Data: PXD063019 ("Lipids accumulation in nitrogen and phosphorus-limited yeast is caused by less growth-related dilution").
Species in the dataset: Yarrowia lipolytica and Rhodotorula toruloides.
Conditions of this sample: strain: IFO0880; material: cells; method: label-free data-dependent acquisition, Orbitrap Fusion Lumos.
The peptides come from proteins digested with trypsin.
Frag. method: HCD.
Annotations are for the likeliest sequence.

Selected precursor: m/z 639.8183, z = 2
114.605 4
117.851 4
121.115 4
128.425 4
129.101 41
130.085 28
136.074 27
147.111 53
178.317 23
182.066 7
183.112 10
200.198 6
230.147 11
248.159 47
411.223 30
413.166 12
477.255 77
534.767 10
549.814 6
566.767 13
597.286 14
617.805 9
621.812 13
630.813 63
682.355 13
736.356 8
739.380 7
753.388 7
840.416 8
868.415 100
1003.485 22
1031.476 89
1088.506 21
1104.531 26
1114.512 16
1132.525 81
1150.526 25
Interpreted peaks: 147.11 is y1 +K, 248.16 is y2 +T, 411.22 is y3 +Y, 597.29 is y5 +GE, 753.39 is y6 +R, 477.26 is y8++ +SL, 534.77 is y9++ +D, 413.17 is b4, 682.36 is b6 +LR, 868.42 is b8 +GE, 1031.48 is b9 +Y, 1132.53 is b10 +T, 566.77 is b10++, 129.10 is y1-H2O, 130.09 is y1-NH3, 230.15 is y2-H2O, 736.36 is y6-NH3, 1114.51 is b10-H2O, 183.11 is a2, 840.42 is a8, 1003.49 is a9, 1104.53 is a10, 630.81 is precursor-H2O++, 136.07 is imm. Y
Assignment: [-17.0265]-QVDSLRGEYTK
P(correct): 99%
Other candidates: -
Modified residues: cyclisation to pyroglutamate on the N-terminus | Calculated mass: 1277.6252 Da | Explained intensity: 86% | Cleavages seen: 8 of 10 | Measured neutral mass: 1277.622 Da | Stretches of unproven order: Q1-V2, G7-E8